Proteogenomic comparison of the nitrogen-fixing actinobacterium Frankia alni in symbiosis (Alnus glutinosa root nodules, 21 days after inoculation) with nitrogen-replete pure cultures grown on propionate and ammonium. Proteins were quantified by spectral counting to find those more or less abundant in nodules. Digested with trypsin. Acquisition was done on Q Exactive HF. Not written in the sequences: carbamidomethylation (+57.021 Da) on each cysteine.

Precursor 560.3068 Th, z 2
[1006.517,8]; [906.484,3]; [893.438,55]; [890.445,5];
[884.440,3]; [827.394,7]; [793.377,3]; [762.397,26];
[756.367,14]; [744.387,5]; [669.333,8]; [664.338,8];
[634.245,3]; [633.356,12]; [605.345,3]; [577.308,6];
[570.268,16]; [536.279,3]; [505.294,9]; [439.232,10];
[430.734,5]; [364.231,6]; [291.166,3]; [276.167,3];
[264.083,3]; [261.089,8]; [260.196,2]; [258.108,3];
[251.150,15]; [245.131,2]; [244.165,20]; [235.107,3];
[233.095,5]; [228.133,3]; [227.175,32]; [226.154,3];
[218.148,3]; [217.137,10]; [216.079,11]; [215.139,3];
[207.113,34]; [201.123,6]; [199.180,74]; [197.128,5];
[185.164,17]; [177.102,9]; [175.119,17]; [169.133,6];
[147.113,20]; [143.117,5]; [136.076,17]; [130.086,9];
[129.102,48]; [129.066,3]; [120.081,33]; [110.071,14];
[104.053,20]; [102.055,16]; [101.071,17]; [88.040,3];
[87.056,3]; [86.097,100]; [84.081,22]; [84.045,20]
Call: LLMEQSSAIK
ID confidence: 99%
Calculated mass: 1118.6005 Da | Bonds covered: 7 of 9 | Precursor neutral mass: 1118.599 Da
Fragment ions: immonium E-18 at 84.05 | immonium K-17 at 84.08 | immonium L/I at 86.10 | immonium Q at 101.07 | immonium E at 102.06 | immonium M at 104.05 | y1-18 at 129.10 | y1-17 at 130.09 | y1 at 147.11 | a2 at 199.18 | internal LM-28 at 217.14 | b2 at 227.18 | internal ME-28 at 233.10 | internal LM at 245.13 | internal EQ at 258.11 | y2 at 260.20 | internal ME at 261.09 | y5 at 505.29 | y6 at 633.36 | y7-18 at 744.39 | y7 at 762.40 | y8 at 893.44 | y9 at 1006.52